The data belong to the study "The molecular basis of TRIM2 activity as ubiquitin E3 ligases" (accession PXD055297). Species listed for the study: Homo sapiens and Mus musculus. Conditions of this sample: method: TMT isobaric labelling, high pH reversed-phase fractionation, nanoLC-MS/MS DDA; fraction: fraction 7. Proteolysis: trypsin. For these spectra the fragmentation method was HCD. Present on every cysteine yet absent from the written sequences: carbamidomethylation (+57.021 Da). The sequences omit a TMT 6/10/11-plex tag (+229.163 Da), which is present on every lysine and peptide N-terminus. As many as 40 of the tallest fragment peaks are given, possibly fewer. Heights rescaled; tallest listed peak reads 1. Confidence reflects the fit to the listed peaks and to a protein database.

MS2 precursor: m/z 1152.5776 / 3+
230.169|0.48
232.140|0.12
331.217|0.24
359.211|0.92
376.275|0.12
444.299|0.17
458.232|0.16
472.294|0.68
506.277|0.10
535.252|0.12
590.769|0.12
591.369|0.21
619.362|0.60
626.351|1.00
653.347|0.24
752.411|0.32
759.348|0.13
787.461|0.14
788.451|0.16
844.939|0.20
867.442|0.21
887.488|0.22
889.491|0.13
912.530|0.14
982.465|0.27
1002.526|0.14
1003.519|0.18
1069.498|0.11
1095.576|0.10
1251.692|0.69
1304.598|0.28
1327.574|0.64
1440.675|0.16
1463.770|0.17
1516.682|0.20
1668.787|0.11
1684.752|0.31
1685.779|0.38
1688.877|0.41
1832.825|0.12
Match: EFFVDDSEEIVEVPQPDPNQPKPEGR, probability 99%
Modifications: only the fixed ones | Formula: C148[13C]8H237N35[15N]2O51 | Neutral mass: 3454.711 Da | Residues the ladder does not order: V11-E12, P14-Q15, P16-D17, P18-Q20, P21-K22, P23-E24, G25-R26
Peak labels: y9 2+ (626.351), b1 (359.211), y9 (1251.692), b9 (1327.574), cleaved tag (230.169), y13 (1688.877), b4 (752.411), b6 (982.465), a1 (331.217), b3 (653.347), b5 (867.442), y13 2+ (844.939), y11 (1463.770), b10 (1440.675), y4 (458.232), y6 (912.530), y2 (232.140), b12 (1668.787), b7 (1069.498), b2 (506.277)